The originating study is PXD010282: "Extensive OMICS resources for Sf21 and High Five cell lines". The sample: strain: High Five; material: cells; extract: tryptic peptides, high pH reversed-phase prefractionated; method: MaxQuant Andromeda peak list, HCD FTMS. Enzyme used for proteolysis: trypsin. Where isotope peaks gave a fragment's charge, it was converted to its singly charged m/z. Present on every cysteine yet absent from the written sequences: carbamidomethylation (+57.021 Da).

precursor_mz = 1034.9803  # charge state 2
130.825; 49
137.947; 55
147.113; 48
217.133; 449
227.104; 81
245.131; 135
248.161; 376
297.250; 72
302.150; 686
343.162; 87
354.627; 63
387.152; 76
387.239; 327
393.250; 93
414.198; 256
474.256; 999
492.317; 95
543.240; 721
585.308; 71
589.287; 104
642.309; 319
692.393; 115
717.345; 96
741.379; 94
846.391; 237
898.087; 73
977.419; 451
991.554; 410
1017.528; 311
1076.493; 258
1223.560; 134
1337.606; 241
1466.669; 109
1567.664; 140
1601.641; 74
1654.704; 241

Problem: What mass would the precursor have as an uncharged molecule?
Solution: 2067.946 Da, the result of (m/z minus 1.00728) times 2.

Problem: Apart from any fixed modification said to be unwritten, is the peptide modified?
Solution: No, nothing to report.

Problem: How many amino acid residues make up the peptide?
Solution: Peptide length = 18 residues.

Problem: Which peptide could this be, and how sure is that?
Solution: PFGLSTENFVMEQDPETK (almost certain, 99%)

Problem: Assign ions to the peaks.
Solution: y1 at 147.11, a2 at 217.13, internal PE at 227.10, b2 at 245.13, y2 at 248.16, b3 at 302.15, y4 at 474.26, b6-H2O at 585.31, y5 at 589.29, y6 at 717.35, b8 at 846.39, y8 at 977.42, y9 at 1076.49, b11 at 1223.56, y11 at 1337.61, y12 at 1466.67, y13 at 1567.66, y14 at 1654.70